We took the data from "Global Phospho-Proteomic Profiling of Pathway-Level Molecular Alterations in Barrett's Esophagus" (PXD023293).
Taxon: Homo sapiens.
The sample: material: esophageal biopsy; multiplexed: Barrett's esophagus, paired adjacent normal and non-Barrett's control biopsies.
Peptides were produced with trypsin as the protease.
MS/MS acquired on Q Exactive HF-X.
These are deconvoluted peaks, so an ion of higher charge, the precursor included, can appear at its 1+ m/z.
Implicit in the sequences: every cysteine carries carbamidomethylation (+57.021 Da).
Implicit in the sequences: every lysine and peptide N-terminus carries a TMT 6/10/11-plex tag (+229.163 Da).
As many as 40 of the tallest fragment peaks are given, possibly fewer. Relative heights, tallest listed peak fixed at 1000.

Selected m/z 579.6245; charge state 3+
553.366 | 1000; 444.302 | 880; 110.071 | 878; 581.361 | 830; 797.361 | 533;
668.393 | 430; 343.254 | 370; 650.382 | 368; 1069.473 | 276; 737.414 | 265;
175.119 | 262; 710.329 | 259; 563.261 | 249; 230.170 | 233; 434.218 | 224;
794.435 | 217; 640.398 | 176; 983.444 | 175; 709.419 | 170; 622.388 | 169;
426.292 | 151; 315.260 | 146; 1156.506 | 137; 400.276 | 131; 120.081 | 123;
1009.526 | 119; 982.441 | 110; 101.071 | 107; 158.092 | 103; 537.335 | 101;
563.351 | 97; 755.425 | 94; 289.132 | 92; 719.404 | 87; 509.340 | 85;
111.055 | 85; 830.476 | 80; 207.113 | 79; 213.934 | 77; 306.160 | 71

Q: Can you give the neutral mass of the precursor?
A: A neutral mass of 1735.852 Da follows from (m/z − 1.00728) × 3.

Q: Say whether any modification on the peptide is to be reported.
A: Modifications to report: none.

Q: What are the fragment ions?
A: 175.119 = y1+ +R; 306.160 = y2+ +M; 434.218 = y3+ +Q; 563.261 = y4+ +E; 710.329 = y5+ +F; 797.361 = y6+ +S; 982.441 = y8+ +GQ; 1069.473 = y9+ +S; 1156.506 = y10+ +S; 343.254 = b1+ +I; 444.302 = b2+ +T; 581.361 = b3+ +H; 668.393 = b4+ +S; 755.425 = b5+ +S; 158.092 = y1-NH3+; 289.132 = y2-NH3+; 426.292 = b2-H2O+; 563.351 = b3-H2O+; 650.382 = b4-H2O+; 737.414 = b5-H2O+; 794.435 = b6-H2O+; 1009.526 = b8-H2O+; 315.260 = a1+; 553.366 = a3+; 640.398 = a4+; 101.071 = Q immonium; 110.071 = H immonium; 120.081 = F immonium; 230.170 = tag ion

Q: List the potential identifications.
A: ITHSSGQSFEQMR (confident)

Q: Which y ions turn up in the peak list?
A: y1, y2, y3, y4, y5, y6, y8, y9 and y10.

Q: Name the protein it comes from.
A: Calpain-9 (CAPN9, O14815), residues 21 to 33.

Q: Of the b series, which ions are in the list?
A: b1, b2, b3, b4 and b5.